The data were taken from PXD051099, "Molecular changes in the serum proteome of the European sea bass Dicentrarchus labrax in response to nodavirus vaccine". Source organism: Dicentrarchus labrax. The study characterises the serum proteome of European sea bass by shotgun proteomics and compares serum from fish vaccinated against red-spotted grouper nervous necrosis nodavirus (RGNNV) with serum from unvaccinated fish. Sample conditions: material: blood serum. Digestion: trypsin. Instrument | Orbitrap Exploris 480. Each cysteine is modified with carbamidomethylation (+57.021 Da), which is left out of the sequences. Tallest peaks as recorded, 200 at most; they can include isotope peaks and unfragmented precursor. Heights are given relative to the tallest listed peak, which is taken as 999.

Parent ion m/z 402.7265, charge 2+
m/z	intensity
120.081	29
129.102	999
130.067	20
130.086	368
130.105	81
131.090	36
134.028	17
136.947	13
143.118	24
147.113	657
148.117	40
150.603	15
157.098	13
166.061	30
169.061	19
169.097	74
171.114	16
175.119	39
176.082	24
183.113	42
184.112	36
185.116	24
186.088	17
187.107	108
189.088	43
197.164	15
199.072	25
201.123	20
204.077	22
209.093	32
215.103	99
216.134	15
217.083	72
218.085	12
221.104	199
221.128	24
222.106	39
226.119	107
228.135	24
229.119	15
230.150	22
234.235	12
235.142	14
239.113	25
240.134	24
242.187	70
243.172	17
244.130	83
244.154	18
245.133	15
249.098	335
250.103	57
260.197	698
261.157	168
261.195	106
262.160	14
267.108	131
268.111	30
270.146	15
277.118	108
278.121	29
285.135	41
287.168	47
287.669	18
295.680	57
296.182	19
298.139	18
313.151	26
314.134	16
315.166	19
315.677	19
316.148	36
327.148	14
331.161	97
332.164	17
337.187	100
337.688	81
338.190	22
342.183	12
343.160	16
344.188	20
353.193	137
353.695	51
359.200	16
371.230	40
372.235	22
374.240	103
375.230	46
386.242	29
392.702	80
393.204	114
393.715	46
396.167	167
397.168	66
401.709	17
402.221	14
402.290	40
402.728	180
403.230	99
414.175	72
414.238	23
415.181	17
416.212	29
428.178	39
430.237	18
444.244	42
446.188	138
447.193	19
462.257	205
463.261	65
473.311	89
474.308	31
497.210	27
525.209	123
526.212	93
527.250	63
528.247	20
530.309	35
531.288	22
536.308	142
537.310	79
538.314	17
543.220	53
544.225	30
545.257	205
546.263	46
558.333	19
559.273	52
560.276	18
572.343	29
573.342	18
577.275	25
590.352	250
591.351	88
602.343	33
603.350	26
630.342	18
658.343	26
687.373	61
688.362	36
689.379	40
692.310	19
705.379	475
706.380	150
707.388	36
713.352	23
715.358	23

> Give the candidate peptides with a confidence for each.
VDKSDLK
Chance of being right: 0.99
Lower-ranked matches: nothing close

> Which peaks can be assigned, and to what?
y1-H2O 129.102, y1-NH3 130.086, y1-H2O M+1 130.105, y1-NH3 M+1 131.090, y1 147.113, y1 M+1 148.117, a2 187.107, internal-DL-CO 201.123, b2 215.103, internal-KS 216.134, internal-DL 229.119, y2-H2O 242.187, y2-NH3 243.172, internal-DK 244.130, internal-DK M+1 245.133, y2 260.197, y5-NH3^2 287.168, y5-NH3^2 M+1 287.669, y5^2 295.680, y5^2 M+1 296.182, internal-SDL-H2O 298.139, internal-DKS-H2O 313.151, internal-SDL 316.148, internal-DKS 331.161, internal-DKS M+1 332.164, y6-H2O^2 344.188, y6^2 353.193, y6^2 M+1 353.695, p^2 402.728, p^2 M+1 403.230, y4-H2O 444.244, internal-DKSD 446.188, internal-DKSD M+1 447.193, y4 462.257, y4 M+1 463.261, b5-H2O 527.250, b5 545.257, b5 M+1 546.263, y5-H2O 572.343, y5-H2O M+1 573.342, y5 590.352, y5 M+1 591.351, b6 658.343, y6-H2O 687.373, y6 705.379, y6 M+1 706.380, y6 M+2 707.388